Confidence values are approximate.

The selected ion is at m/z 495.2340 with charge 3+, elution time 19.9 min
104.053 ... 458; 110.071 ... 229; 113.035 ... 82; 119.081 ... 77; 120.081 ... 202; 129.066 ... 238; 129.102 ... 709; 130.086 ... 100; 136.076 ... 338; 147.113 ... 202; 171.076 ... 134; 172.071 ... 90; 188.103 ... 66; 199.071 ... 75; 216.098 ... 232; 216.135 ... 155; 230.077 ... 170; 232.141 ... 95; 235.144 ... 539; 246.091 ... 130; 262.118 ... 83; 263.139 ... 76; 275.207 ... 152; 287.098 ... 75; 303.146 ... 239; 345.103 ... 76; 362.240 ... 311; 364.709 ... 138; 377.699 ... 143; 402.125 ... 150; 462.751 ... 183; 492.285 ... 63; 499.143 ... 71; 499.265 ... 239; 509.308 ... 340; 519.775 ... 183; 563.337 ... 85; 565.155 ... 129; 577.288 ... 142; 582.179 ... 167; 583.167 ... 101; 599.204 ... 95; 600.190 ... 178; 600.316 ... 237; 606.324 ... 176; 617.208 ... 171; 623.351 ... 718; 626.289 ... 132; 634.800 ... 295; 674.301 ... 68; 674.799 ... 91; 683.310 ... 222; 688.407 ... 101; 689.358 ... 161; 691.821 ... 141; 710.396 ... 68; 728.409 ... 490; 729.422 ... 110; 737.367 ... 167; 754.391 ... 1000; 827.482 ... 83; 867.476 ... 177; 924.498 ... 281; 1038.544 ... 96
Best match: TNDDNGLMNFSKK
How sure: secure
Alternatives: none found
Modifications: none | Elemental formula: C61H98N18O23S | Calculated monoisotopic mass: 1482.6773 Da | Precursor mass error: +1.9 ppm | Intensity explained: 64% | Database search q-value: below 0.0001 | Protein's organism: Akkermansia muciniphila | Precursor neutral mass: 1482.680 Da | Order not shown by the fragments: none
Assignments:
104.053 ... 458 immonium M; 110.071 ... 229 n/a; 113.035 ... 82 n/a; 119.081 ... 77 n/a; 120.081 ... 202 immonium F; 129.066 ... 238 n/a; 129.102 ... 709 y1-H2O; 130.086 ... 100 y1-NH3; 136.076 ... 338 n/a; 147.113 ... 202 y1; 171.076 ... 134 n/a; 172.071 ... 90 internal NG; 188.103 ... 66 a2; 199.071 ... 75 b2-NH3; 216.098 ... 232 b2; 216.135 ... 155 internal SK; 230.077 ... 170 internal ND; 232.141 ... 95 n/a; 235.144 ... 539 n/a; 246.091 ... 130 internal MN; 262.118 ... 83 internal NF; 263.139 ... 76 n/a; 275.207 ... 152 y2; 287.098 ... 75 internal DNG; 303.146 ... 239 n/a; 345.103 ... 76 internal NDD; 362.240 ... 311 y3; 364.709 ... 138 n/a; 377.699 ... 143 y6++; 402.125 ... 150 internal DDNG; 462.751 ... 183 y8++; 492.285 ... 63 y4-NH3; 499.143 ... 71 n/a; 499.265 ... 239 n/a; 509.308 ... 340 y4; 519.775 ... 183 y9++; 563.337 ... 85 n/a; 565.155 ... 129 n/a; 577.288 ... 142 y10++; 582.179 ... 167 n/a; 583.167 ... 101 n/a; 599.204 ... 95 b6-H2O; 600.190 ... 178 b6-NH3; 600.316 ... 237 n/a; 606.324 ... 176 y5-NH3; 617.208 ... 171 n/a; 623.351 ... 718 y5; 626.289 ... 132 y11-NH3++; 634.800 ... 295 y11++; 674.301 ... 68 n/a; 674.799 ... 91 n/a; 683.310 ... 222 y12-NH3++; 688.407 ... 101 n/a; 689.358 ... 161 n/a; 691.821 ... 141 y12++; 710.396 ... 68 n/a; 728.409 ... 490 n/a; 729.422 ... 110 n/a; 737.367 ... 167 y6-NH3; 754.391 ... 1000 y6; 827.482 ... 83 n/a; 867.476 ... 177 y7; 924.498 ... 281 y8; 1038.544 ... 96 y9
Likely co-fragmented peptide: YVKTPVHF, charge 2, m/z 495.77; its peaks: 263.139 = b2, 303.146 = y2, 499.265 = y4, 600.316 = y5, 688.407 = b6, 728.409 = y6, 827.482 = y7

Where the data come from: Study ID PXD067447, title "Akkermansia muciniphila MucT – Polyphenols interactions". The analysed material came from Akkermansia muciniphila ATCC BAA-835. Sample conditions: strain: MucT (ATCC BAA-835); material: cells; medium: basal medium; treatment: vehicle control; time: 21 h. Peptides were generated by digestion with trypsin. The instrument was Orbitrap Exploris 480, and the fragmentation method was HCD.